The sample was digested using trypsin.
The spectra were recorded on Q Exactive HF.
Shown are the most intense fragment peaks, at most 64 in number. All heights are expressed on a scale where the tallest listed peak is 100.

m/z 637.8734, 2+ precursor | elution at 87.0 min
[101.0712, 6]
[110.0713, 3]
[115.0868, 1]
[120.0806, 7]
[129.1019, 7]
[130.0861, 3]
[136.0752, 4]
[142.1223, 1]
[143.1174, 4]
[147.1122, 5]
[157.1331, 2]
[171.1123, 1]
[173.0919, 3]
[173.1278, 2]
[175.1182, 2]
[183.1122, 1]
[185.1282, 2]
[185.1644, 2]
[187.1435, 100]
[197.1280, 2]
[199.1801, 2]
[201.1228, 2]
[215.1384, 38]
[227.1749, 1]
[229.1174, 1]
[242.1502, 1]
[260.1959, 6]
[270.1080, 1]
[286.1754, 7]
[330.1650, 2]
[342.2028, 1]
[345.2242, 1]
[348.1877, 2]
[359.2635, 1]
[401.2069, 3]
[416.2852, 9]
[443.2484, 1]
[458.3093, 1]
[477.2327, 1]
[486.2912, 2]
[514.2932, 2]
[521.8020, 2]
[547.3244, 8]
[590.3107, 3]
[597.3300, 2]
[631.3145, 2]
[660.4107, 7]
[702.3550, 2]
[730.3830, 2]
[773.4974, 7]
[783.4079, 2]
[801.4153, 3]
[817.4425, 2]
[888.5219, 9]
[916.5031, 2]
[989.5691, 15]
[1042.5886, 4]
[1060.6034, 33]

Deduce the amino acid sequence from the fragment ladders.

From precursor m/z 637.8734 and charge 2+, the neutral mass comes to 1273.732 Da.

y ions, from the C-terminus, starting at water plus a proton (19.018):
y1 147.1122: +128.0944 = K
y2 260.1959: +113.0837 = L/I
y3 359.2635: +99.0676 = V
y4 416.2852: +57.0217 = G
y5 547.3244: +131.0392 = M
y6 660.4107: +113.0863 = L/I
y7 773.4974: +113.0867 = L/I
y8 888.5219: +115.0245 = D
y9 989.5691: +101.0472 = T
y10 1060.6034: +71.0343 = A
Difference between MH+ and the last y ion: 214.14 = a mass that would fit L/I + T

Take a proton (1.007) as the start and read the b series from the N-terminus:
b2 215.1384: +214.1311 = a mass that would fit L/I + T
b3 286.1754: +71.0370 = A

The steps fix {214.1311}ATDLLMGVLK, where a mass stands for residues that they leave open. L = Leu or Ile.

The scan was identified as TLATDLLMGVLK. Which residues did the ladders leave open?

214.1311 Da is TL, whose residues add up to 214.132.
Calculated mass 1273.732 Da; observed 1273.732 Da.

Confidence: high, 99%
Fragment ions: 129.1019 y_1-H2O, 130.0861 y_1-NH3, 147.1122 y_1, 157.1331 internal LA-CO, 173.0919 internal AT, 185.1282 internal LA, 187.1435 a_2, 197.1280 b_2-H2O, 199.1801 internal LL-CO, 201.1228 internal DL-CO, 215.1384 b_2, 227.1749 internal LL, 229.1174 internal DL, 260.1959 y_2, 286.1754 b_3, 330.1650 internal TDL, 342.2028 internal DLL, 359.2635 y_3, 416.2852 y_4, 443.2484 internal TDLL, 521.8020 y_10-H2O^2, 547.3244 y_5, 660.4107 y_6, 773.4974 y_7, 888.5219 y_8, 989.5691 y_9, 1042.5886 y_10-H2O, 1060.6034 y_10
Probably co-isolated: AAVANAVVETAVNIIESNK [z=3] - 242.1502 b_3, 348.1877 y_3, 590.3107 y_5, 597.3300 b_7, 817.4425 y_7, 916.5031 y_8